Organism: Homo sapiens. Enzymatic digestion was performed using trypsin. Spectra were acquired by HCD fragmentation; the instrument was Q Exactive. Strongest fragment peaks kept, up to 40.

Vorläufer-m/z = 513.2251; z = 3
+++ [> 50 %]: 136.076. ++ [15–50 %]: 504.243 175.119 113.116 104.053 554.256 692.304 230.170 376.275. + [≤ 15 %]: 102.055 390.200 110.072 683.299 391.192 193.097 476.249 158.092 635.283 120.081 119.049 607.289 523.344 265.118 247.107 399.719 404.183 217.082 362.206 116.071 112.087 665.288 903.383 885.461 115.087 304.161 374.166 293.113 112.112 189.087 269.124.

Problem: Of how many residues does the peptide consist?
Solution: 10 residues long.

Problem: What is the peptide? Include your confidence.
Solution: [TMT6plex]-C[Carbamidomethyl]NMGYEYSER (99%)

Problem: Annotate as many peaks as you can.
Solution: 175.119 y1+ +R | 304.161 y2+ +E | 391.192 y3+ +S | 554.256 y4+ +Y | 683.299 y5+ +E | 903.383 y7+ +GY | 390.200 b1+ +[TMT6plex]-C[Carbamidomethyl] | 504.243 b2+ +N | 635.283 b3+ +M | 692.304 b4+ +G | 158.092 y1-NH3+ | 374.166 y3-NH3+ | 665.288 y5-H2O+ | 362.206 a1+ | 476.249 a2+ | 607.289 a3+ | 189.087 internal SE-CO | 217.082 internal SE | 265.118 internal YE-CO | 293.113 internal YE | 102.055 imm(E) | 104.053 imm(M) | 112.087 imm(R-NH3) | 136.076 imm(Y) | 230.170 whole tag

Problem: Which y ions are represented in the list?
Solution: y1, y2, y3, y4, y5 and y7.

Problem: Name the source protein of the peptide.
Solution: Complement factor H (CFH, P08603), residues 237 to 246.

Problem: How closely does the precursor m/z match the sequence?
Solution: With a calculated m/z of 513.2253, the error comes to -0.3 ppm.

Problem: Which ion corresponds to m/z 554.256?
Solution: The m/z 554.256 peak is y4+, meaning the last 4 residues (YSER), charge 1+.